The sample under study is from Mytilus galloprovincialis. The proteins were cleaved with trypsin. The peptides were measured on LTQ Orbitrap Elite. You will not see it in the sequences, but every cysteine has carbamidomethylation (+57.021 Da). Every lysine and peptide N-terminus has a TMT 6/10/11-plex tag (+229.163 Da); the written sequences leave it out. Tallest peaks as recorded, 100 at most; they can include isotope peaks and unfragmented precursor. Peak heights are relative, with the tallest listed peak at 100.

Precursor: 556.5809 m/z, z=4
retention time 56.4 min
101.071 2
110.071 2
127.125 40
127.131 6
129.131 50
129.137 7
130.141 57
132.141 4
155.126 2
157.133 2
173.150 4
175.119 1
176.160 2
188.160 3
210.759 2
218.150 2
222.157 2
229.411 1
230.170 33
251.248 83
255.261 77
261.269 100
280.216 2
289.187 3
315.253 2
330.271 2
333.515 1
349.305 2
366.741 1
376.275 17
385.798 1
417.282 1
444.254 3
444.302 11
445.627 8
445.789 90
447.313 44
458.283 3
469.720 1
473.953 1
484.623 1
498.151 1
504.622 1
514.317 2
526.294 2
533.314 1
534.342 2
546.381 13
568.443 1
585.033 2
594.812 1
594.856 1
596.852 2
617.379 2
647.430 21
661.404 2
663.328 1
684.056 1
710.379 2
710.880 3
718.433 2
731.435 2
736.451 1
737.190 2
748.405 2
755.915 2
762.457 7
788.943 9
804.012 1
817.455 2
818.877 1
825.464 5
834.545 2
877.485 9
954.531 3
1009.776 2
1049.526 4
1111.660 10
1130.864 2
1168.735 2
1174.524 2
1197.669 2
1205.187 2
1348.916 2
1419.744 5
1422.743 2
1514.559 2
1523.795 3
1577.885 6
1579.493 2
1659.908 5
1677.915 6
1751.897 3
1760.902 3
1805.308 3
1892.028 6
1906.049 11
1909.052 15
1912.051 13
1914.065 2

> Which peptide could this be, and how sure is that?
{"KETKGDDDTVAK": "very strong"}

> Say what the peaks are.
376.275 (y1+), 447.313 (y2+), 546.381 (y3+), 647.430 (y4+), 762.457 (y5+), 877.485 (y6+), 1049.526 (y8+), 731.435 (b7++), 788.943 (b8++), 526.294 (b8+++), 1677.915 (b9+), 1659.908 (b9-H2O+), 230.170 (tag ion), 127.125 (reporter), 127.131 (reporter), 129.131 (reporter), 129.137 (reporter), 130.141 (reporter)